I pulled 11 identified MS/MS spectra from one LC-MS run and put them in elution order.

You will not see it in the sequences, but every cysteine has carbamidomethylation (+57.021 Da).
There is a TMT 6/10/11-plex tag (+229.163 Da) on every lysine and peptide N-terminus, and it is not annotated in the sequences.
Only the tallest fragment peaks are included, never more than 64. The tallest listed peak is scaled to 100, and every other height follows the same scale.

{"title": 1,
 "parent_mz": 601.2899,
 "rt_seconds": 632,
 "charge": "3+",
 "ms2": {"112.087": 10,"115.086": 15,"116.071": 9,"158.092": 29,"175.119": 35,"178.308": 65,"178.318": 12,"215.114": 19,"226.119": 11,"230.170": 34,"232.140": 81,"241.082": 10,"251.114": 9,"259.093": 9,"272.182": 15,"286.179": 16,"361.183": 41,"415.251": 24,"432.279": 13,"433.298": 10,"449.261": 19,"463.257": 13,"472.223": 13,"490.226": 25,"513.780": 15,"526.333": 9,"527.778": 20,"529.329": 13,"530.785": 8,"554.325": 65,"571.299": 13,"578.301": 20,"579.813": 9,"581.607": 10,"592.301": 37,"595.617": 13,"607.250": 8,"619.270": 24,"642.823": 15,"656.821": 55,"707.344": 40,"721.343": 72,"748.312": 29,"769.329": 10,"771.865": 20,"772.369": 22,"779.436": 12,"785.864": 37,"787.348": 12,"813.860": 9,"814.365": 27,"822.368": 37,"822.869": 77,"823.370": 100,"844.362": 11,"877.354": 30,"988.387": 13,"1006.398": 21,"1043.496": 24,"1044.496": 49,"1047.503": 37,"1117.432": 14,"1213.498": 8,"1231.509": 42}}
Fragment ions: 175.119 y(1); 232.140 y(2); 361.183 y(3); 490.226 y(4); 619.270 y(5); 748.312 y(6); 877.354 y(7); 1006.398 y(8); 1231.509 y(10); 415.251 b(2); 286.179 b(3)++; 463.257 b(6)++; 527.778 b(7)++; 592.301 b(8)++; 656.821 b(9)++; 721.343 b(10)++; 785.864 b(11)++; 158.092 y(1)-NH3; 215.114 y(2)-NH3; 988.387 y(8)-H2O; 1117.432 y(9)-NH3; 1213.498 y(10)-H2O; 607.250 y(10)-H2O++; 554.325 b(3)-NH3; 779.436 b(5)-NH3; 595.617 precursor-NH3+++; 226.119 internal PQ; 241.082 internal EE-H2O; 259.093 internal EE; 112.087 imm R-NH3; 230.170 intact tag
Top candidate: GQRPQEEEEEEGR
Confidence: confident, 99%

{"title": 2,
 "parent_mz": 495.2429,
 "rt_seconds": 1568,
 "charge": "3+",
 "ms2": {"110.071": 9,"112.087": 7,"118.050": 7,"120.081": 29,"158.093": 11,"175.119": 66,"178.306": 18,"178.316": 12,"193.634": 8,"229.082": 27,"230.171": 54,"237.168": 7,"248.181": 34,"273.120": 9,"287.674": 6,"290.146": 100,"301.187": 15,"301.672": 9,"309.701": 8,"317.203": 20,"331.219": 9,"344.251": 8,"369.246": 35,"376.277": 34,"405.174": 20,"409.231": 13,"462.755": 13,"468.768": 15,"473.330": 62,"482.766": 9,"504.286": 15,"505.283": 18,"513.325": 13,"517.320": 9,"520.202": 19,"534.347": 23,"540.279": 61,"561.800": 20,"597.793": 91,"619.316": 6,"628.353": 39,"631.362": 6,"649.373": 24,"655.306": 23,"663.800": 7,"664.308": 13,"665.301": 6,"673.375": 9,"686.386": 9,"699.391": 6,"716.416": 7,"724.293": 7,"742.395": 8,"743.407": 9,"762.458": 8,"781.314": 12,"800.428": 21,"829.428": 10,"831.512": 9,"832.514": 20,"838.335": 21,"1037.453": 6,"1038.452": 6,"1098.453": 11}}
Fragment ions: 175.119 y(1); 290.146 y(2); 405.174 y(3); 520.202 y(4); 724.293 y(6); 781.314 y(7); 838.335 y(8); 1098.453 y(10); 409.231 b(6)++; 482.766 b(7)++; 540.279 b(8)++; 597.793 b(9)++; 655.306 b(10)++; 158.093 y(1)-NH3; 273.120 y(2)-NH3; 686.386 b(4)-NH3; 743.407 b(5)-NH3; 800.428 b(6)-NH3; 112.087 imm R-NH3; 120.081 imm F; 230.171 intact tag
Top candidate: RPYGGGFDDDR
Confidence: confident, 99%

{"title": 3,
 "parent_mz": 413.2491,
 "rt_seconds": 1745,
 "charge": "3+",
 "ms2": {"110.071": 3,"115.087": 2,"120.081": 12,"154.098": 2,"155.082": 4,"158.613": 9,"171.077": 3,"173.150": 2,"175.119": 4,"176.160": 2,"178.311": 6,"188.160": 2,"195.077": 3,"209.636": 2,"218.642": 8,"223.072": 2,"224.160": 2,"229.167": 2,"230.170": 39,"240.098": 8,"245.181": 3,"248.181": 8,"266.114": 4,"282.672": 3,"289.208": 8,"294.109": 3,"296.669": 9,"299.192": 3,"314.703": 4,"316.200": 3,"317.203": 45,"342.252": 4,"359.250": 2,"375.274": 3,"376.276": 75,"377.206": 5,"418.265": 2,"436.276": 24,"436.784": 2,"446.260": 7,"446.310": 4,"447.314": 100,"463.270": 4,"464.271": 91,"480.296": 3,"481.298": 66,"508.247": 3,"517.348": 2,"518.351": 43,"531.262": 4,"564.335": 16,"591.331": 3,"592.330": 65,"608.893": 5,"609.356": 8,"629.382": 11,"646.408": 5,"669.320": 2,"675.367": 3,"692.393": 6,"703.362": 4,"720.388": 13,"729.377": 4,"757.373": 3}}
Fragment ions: 376.276 y(1); 447.314 y(2); 224.160 y(2)++; 518.351 y(3); 646.408 y(4); 317.203 b(1); 464.271 b(2); 592.330 b(3); 720.388 b(4); 359.250 y(1)-NH3; 629.382 y(4)-NH3; 446.260 b(2)-H2O; 703.362 b(4)-NH3; 289.208 a(1); 436.276 a(2); 564.335 a(3); 692.393 a(4); 120.081 imm F; 230.170 intact tag
Top candidate: SFQQAAK
Confidence: confident, 99%

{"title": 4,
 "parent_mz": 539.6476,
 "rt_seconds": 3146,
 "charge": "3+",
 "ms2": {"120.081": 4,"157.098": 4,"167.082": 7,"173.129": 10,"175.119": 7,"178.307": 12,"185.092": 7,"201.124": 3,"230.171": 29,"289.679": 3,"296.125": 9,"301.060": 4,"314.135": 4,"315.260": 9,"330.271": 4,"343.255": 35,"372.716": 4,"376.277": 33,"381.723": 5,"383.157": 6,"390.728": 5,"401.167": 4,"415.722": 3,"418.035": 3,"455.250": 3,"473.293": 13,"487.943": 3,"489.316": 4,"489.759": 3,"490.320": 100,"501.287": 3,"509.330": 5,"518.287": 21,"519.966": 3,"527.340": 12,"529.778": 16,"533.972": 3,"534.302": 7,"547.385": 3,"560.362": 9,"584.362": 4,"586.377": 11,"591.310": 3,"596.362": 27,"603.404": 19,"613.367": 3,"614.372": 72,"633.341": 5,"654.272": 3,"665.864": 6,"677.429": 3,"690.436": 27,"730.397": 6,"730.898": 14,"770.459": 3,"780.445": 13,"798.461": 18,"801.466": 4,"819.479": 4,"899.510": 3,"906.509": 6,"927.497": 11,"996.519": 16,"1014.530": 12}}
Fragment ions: 376.277 y(1); 490.320 y(2); 603.404 y(3); 690.436 y(4); 819.479 y(5); 906.509 y(6); 343.255 b(1); 527.340 b(3); 614.372 b(4); 798.461 b(6); 927.497 b(7); 1014.530 b(8); 473.293 y(2)-NH3; 586.377 y(3)-NH3; 801.466 y(5)-H2O; 509.330 b(3)-H2O; 596.362 b(4)-H2O; 780.445 b(6)-H2O; 996.519 b(8)-H2O; 315.260 a(1); 770.459 a(6); 899.510 a(7); 533.972 precursor-NH3+++; 157.098 internal PS-CO; 167.082 internal PS-H2O; 173.129 internal SL-CO; 185.092 internal PS; 201.124 internal SL; 296.125 internal PSE-H2O; 314.135 internal PSE; 401.167 internal SPSE; 230.171 intact tag
Top candidate: IPSSPSESLNK
Confidence: confident, 99%

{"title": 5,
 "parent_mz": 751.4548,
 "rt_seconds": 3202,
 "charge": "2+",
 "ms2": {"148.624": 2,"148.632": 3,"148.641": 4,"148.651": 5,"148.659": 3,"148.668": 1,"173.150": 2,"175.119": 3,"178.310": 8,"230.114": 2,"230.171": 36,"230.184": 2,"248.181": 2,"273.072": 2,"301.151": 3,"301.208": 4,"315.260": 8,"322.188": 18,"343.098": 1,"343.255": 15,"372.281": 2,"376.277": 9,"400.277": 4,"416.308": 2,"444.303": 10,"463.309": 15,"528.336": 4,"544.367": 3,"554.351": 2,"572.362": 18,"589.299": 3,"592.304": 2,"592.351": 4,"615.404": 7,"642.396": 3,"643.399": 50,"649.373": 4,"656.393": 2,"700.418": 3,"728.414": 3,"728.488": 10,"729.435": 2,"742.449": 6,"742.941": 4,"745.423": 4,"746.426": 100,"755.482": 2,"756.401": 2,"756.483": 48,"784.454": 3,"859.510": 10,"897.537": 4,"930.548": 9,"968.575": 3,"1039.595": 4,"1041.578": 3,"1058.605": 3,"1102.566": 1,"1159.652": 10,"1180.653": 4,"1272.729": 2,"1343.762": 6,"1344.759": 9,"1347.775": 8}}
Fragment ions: 376.277 y(1); 463.309 y(2); 592.351 y(3); 649.373 y(4); 746.426 y(5); 859.510 y(6); 930.548 y(7); 1058.605 y(8); 1159.652 y(9); 343.255 b(1); 444.303 b(2); 572.362 b(3); 643.399 b(4); 756.483 b(5); 1039.595 b(8); 728.414 y(5)-H2O; 1041.578 y(8)-NH3; 554.351 b(3)-H2O; 315.260 a(1); 416.308 a(2); 544.367 a(3); 615.404 a(4); 728.488 a(5); 742.449 precursor-H2O++; 742.941 precursor-NH3++; 230.114 internal TQ; 301.151 internal TQA; 230.171 intact tag
Top candidate: LTQAIPGESK
Confidence: confident, 99%

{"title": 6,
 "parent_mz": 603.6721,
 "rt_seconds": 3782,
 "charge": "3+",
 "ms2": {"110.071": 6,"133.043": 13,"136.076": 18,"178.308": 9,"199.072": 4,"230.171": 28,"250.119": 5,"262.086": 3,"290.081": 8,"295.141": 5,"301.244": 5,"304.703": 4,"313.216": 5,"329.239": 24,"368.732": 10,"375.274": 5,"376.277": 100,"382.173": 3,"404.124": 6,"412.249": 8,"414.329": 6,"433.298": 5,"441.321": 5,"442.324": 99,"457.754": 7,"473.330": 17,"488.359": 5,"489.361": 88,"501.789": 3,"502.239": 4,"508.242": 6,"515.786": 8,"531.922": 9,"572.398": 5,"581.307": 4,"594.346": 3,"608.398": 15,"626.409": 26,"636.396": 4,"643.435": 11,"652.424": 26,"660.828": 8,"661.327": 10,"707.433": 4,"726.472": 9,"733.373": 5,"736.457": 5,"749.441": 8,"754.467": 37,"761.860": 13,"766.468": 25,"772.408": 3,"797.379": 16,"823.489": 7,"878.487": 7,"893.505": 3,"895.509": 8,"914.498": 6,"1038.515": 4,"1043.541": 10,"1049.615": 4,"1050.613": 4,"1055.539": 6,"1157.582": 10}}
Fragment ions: 376.277 y(1); 489.361 y(2); 652.424 y(3); 766.468 y(4); 895.509 y(5); 1055.539 y(6); 329.239 b(1); 442.324 b(2); 626.409 b(4); 754.467 b(5); 914.498 b(6); 1043.541 b(7); 1157.582 b(8); 749.441 y(4)-NH3; 878.487 y(5)-NH3; 1038.515 y(6)-NH3; 608.398 b(4)-H2O; 736.457 b(5)-H2O; 301.244 a(1); 414.329 a(2); 726.472 a(5); 262.086 internal CE-CO; 290.081 internal CE; 404.124 internal CEN; 133.043 imm C(cam); 136.076 imm Y; 230.171 intact tag
Top candidate: VIPSQCENYIK
Confidence: confident, 99%

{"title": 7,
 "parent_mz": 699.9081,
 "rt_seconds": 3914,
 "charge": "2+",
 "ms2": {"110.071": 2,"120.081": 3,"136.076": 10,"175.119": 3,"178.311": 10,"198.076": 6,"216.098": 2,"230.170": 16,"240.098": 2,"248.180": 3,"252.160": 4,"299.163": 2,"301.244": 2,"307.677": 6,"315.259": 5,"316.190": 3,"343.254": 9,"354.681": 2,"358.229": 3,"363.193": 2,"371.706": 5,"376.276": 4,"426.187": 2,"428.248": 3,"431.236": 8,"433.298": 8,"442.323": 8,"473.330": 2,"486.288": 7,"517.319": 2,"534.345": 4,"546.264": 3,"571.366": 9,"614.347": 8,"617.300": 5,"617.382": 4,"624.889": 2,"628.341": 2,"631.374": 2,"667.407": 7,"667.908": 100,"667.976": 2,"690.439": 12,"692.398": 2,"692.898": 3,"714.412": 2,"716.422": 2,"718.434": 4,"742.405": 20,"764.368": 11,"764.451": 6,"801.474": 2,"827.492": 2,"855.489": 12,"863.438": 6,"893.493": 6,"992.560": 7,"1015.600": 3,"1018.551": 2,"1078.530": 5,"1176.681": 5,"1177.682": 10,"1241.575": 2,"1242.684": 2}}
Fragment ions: 376.276 y(1); 433.298 y(2); 534.345 y(3); 343.254 b(1); 442.323 b(2); 571.366 b(3); 718.434 b(4); 517.319 y(3)-NH3; 617.382 y(4)-CH4SO; 764.451 y(5)-CH4SO; 893.493 y(6)-CH4SO; 992.560 y(7)-CH4SO; 801.474 b(5)-CH4SO; 315.259 a(1); 690.439 a(4); 667.908 precursor-CH4SO++; 120.081 imm F; 230.170 intact tag
Top candidate: LVEFM[+15.9949]TGK
Confidence: fairly confident, 90%
Apparently also in the isolation window: QQQQLYSQVFADQQR, 3+, precursor 699.36. Ions: 175.119 y(1); 431.236 y(3); 486.288 b(2); 546.264 y(4); 614.347 b(3); 617.300 y(5); 742.405 b(4); 764.368 y(6); 855.489 b(5); 863.438 y(7); 1018.551 b(6); 1078.530 y(9)

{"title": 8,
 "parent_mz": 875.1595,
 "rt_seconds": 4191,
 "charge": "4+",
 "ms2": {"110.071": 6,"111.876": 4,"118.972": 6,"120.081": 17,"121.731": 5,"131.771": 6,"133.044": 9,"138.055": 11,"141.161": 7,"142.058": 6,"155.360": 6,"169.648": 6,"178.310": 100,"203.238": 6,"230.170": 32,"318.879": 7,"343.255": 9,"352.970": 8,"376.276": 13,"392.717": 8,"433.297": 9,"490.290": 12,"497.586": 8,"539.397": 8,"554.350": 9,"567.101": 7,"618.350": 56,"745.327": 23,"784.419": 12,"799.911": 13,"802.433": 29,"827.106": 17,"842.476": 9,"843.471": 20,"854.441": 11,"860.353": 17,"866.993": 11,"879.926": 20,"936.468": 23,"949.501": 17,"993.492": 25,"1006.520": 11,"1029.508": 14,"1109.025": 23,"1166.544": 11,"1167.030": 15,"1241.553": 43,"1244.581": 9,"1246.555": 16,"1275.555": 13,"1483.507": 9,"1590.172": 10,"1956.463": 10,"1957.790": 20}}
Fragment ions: 745.327 y(5); 860.353 y(6); 1241.553 y(10); 799.911 y(11)++; 879.926 y(12)++; 936.468 y(13)++; 993.492 y(14)++; 1109.025 y(16)++; 1246.555 y(18)++; 343.255 b(1); 490.290 b(2); 618.350 b(3); 802.433 b(5); 949.501 b(6); 1006.520 b(7); 554.350 b(3)-CH4SO; 784.419 b(5)-H2O; 1166.544 precursor+++; 110.071 imm H; 120.081 imm F; 133.044 imm C(cam); 230.170 intact tag
Top candidate: LM[+15.9949]QPSFGCDCANLCKPGNLDCHCIR
Confidence: confident, 99%

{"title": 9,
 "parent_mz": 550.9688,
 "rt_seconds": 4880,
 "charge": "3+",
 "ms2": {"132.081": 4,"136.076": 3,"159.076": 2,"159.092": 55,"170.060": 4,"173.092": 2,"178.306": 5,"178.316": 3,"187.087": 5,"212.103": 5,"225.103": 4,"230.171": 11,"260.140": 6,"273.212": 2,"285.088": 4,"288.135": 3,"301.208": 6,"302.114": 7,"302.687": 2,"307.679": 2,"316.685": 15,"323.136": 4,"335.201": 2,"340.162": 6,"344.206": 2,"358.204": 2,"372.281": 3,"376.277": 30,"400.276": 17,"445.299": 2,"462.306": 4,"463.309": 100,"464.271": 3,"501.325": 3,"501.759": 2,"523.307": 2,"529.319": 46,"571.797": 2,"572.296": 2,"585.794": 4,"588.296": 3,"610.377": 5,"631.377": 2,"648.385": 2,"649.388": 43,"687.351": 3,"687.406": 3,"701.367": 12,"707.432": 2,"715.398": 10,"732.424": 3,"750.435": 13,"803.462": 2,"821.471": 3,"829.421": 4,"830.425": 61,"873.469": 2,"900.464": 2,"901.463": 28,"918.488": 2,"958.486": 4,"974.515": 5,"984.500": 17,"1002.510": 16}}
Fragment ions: 376.277 y(1); 463.309 y(2); 649.388 y(3); 750.435 y(4); 821.471 y(5); 301.208 b(1); 400.276 b(2); 529.319 b(3); 715.398 b(4); 830.425 b(5); 901.463 b(6); 1002.510 b(7); 445.299 y(2)-H2O; 631.377 y(3)-H2O; 316.685 y(3)-NH3++; 732.424 y(4)-H2O; 803.462 y(5)-H2O; 918.488 y(6)-H2O; 984.500 b(7)-H2O; 273.212 a(1); 372.281 a(2); 501.325 a(3); 687.406 a(4); 873.469 a(6); 974.515 a(7); 173.092 internal AT; 260.140 internal TW-CO; 288.135 internal TW; 302.114 internal WD; 159.092 imm W; 230.171 intact tag
Top candidate: AVEWDATWSK
Confidence: confident, 99%

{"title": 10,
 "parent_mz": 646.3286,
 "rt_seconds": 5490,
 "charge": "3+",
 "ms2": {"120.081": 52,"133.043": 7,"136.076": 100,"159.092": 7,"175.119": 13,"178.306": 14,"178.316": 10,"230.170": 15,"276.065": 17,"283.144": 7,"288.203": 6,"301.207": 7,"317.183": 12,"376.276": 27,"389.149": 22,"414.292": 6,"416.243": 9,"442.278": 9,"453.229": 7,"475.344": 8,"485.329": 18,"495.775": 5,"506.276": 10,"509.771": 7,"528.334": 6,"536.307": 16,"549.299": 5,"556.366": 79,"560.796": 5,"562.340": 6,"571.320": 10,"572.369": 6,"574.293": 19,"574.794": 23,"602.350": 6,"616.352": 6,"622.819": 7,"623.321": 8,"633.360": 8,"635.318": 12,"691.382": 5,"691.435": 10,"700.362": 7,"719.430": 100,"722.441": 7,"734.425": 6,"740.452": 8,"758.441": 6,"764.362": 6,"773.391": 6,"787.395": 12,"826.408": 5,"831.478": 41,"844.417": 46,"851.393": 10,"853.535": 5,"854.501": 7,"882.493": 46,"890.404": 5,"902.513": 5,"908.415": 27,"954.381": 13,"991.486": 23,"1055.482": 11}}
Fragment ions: 175.119 y(1); 288.203 y(2); 506.276 y(4); 635.318 y(5); 764.362 y(6); 851.393 y(7); 908.415 y(8); 1055.482 y(9); 301.207 b(1); 414.292 b(2); 485.329 b(3); 556.366 b(4); 719.430 b(5); 882.493 b(6); 442.278 y(4)-CH4SO; 571.320 y(5)-CH4SO; 700.362 y(6)-CH4SO; 787.395 y(7)-CH4SO; 844.417 y(8)-CH4SO; 890.404 y(8)-H2O; 991.486 y(9)-CH4SO; 691.435 a(5); 854.501 a(6); 120.081 imm F; 136.076 imm Y; 230.170 intact tag
Top candidate: ALAAYYFGSEEAM[+15.9949]IR
Confidence: confident, 99%

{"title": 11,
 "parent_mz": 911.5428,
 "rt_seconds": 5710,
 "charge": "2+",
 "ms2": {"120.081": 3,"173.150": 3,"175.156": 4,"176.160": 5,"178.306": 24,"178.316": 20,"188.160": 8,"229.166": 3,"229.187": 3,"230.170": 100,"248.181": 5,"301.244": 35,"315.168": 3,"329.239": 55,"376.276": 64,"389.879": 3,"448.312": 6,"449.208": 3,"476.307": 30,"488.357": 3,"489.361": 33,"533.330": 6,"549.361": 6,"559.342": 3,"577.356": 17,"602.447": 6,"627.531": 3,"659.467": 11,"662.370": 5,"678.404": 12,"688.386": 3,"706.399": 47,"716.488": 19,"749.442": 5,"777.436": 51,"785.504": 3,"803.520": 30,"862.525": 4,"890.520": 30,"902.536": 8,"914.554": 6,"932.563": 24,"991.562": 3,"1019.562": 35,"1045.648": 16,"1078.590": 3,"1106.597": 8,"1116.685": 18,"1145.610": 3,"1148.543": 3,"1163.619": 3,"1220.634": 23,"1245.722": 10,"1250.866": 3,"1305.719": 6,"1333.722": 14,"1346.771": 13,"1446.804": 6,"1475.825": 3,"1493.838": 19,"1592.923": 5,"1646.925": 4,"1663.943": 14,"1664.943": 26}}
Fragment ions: 376.276 y(1); 489.361 y(2); 602.447 y(3); 659.467 y(4); 716.488 y(5); 803.520 y(6); 932.563 y(7); 1045.648 y(8); 1116.685 y(9); 1245.722 y(10); 1346.771 y(11); 1493.838 y(12); 329.239 b(1); 476.307 b(2); 577.356 b(3); 706.399 b(4); 777.436 b(5); 890.520 b(6); 1019.562 b(7); 1106.597 b(8); 1163.619 b(9); 1220.634 b(10); 1333.722 b(11); 1446.804 b(12); 785.504 y(6)-H2O; 914.554 y(7)-H2O; 1475.825 y(12)-H2O; 559.342 b(3)-H2O; 688.386 b(4)-H2O; 1145.610 b(9)-H2O; 301.244 a(1); 448.312 a(2); 549.361 a(3); 678.404 a(4); 749.442 a(5); 862.525 a(6); 991.562 a(7); 1305.719 a(11); 902.536 precursor-H2O++; 315.168 internal SGGI; 120.081 imm F; 230.170 intact tag
Top candidate: VFTEALESGGIIK
Confidence: confident, 99%

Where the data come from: The sample originates from Arabidopsis thaliana. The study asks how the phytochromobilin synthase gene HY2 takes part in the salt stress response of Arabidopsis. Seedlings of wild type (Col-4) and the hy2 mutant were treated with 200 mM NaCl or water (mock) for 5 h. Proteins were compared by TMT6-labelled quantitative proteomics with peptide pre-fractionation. Conditions of this sample: strain: Col-4; material: seedlings; genotype: wild type; medium: half-strength Murashige and Skoog, 1% sucrose, agar; fraction: 5. Proteolytic enzyme: trypsin. The instrument in this experiment was Orbitrap Fusion Lumos; ions were fragmented by HCD.